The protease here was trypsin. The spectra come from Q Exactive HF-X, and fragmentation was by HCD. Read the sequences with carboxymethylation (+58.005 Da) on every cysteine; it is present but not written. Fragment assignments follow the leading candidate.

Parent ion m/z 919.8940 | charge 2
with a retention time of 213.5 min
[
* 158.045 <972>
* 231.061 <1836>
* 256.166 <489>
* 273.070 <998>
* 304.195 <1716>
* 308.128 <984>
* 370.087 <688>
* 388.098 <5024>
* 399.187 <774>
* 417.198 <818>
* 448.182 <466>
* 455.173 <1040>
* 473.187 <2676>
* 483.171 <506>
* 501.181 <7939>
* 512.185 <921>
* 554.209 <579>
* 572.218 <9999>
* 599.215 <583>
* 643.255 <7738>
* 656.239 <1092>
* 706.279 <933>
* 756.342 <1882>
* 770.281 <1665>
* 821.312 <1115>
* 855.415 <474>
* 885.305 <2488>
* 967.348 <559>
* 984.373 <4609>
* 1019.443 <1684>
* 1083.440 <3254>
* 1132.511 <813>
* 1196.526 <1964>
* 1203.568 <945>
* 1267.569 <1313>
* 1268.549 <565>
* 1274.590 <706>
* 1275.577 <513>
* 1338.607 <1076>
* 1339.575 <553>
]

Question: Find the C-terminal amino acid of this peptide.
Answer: Lysine, i.e. K.

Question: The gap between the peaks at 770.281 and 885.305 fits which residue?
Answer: Measured gap 115.024 versus residue mass 115.027: a match to aspartate (D).

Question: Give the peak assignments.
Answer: y2 +CK 308.128 | y4 +GM[Oxidation] 512.185 | y5 +S 599.215 | y6 +G 656.239 | y7 +N 770.281 | y8 +D 885.305 | y9 +V 984.373 | y10 +V 1083.440 | y11 +L 1196.526 | y12 +A 1267.569 | y13 +A 1338.607 | b1 +[Acetyl]-D 158.045 | b2 +D 273.070 | b3 +D 388.098 | b4 +I 501.181 | b5 +A 572.218 | b6 +A 643.255 | b7 +L 756.342 | b8 +V 855.415 | y4-CH4SO 448.182 | y7-CH4SO 706.279 | y8-CH4SO 821.312 | y9-NH3 967.348 | y10-CH4SO 1019.443 | y12-CH4SO 1203.568 | b3-H2O 370.087 | b4-H2O 483.171 | b5-H2O 554.209 | a4 473.187 | int DD 231.061 | int IAA 256.166

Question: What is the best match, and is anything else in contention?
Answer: [Acetyl]-DDDIAALVVDNGSGM[Oxidation]CK
Reliability: 0.99

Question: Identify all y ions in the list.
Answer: y2, y4, y5, y6, y7, y8, y9, y10, y11, y12 and y13.

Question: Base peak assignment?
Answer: m/z 572.218 is due to b5, that is, the first 5 residues (DDDIA), charge 1+.

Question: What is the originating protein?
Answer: Actin, cytoplasmic 1 (Actb, P60710, Mus musculus), residues 2 to 18; it is shared, with other genes numbering 2.